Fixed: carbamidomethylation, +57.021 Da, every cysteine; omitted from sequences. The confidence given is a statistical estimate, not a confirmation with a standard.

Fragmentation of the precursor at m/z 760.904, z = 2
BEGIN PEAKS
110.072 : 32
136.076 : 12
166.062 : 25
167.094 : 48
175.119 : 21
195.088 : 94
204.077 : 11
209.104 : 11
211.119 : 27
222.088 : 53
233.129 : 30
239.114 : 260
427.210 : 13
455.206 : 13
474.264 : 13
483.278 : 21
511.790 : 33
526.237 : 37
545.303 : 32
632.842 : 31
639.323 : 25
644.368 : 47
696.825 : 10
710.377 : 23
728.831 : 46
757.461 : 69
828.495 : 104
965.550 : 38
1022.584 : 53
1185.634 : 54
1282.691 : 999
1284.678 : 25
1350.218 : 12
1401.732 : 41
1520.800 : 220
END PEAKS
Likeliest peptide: THPYGHAIVAGIER
Reliability: 99%
Mods: none | Monoisotopic mass: 1519.7896 Da | Explained intensity: 91% | Bond coverage: 11 of 13 | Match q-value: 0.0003 | From protein: 60S ribosomal protein L27 (SMACR_02509, A0A8S8ZN93) | Taxon: Sordaria macrospora | Order taken from the database: G11-E13
Labelled peaks:
y12	1282.691
b2	239.114
p	1520.800
y8	828.495
GH internal	195.088
y7	757.461
y11	1185.634
y10	1022.584
GH-CO internal	167.094
y6	644.368
y13-H2O	1401.732
y9	965.550
PYGHA internal	526.237
y10^2	511.790
y5	545.303
immonium H	110.072
y12-H2O^2	632.842
a2	211.119
PYGHAI internal	639.323
y13^2	710.377
y1	175.119
y9^2	483.278
y4	474.264
HPYG internal	455.206
immonium Y	136.076
HA internal	209.104

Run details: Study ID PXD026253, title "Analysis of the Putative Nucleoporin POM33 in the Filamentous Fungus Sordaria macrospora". Sample from Sordaria macrospora. The proteins were cleaved with trypsin. Acquired on Q Exactive HF. Fragments with a clear isotope pattern were recalculated as singly charged ions.